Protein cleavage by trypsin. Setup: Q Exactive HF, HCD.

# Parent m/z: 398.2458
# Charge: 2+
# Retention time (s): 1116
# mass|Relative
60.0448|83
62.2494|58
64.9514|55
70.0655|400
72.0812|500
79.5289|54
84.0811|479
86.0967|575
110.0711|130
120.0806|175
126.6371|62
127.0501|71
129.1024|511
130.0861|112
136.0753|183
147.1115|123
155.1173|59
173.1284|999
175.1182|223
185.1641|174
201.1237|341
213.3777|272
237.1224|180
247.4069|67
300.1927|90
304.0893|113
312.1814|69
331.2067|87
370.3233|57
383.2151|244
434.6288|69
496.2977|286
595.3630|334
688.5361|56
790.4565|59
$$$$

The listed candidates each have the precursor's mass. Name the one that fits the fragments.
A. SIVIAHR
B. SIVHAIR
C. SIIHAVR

Pick A, SIVIAHR. Series b and y, matched ions: 7 for A, 5 for B and 3 for C.

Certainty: 95%
Peak identities: 60.0448 = a1, 72.0812 = Imm-V, 86.0967 = Imm-L/I, 110.0711 = Imm-H, 173.1284 = a2, 175.1182 = y1, 201.1237 = b2, 300.1927 = b3, 312.1814 = y2, 383.2151 = y3, 496.2977 = y4, 595.3630 = y5